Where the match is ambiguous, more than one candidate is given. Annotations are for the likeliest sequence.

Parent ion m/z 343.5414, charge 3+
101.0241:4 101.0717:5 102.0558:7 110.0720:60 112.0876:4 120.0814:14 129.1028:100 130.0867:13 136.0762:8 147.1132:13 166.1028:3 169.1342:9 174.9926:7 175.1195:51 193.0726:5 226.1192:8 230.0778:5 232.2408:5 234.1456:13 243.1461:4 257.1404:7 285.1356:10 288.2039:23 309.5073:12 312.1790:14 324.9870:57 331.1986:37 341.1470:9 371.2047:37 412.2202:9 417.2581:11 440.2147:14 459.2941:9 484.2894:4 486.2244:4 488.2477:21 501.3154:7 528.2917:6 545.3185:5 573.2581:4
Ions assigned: 147.1132 is y_1+ +K, 234.1456 is y_2+ +S, 331.1986 is y_3+ +P, 166.1028 is y_3++, 459.2941 is y_4+ +K, 129.1028 is y_1-H2O+, 130.0867 is y_1-NH3+, 226.1192 is b_2-H2O+, 341.1470 is b_3-NH3+, 440.2147 is b_4-NH3+
Top hit: KDNVLKPSK
Estimated probability: 99%
Modifications: none
Calculated monoisotopic mass: 1027.6026 Da
Intensity explained: 34%
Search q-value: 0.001
Protein's organism: Mus musculus
Residues whose order the peaks leave open: K1-L5

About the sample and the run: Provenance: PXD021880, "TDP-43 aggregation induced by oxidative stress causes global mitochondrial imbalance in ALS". Derived from Mus musculus. Enzyme: trypsin. Mass spectrometer: Q Exactive HF. The peak lists were processed by MaxQuant, which moves fragments of known charge to their 1+ m/z.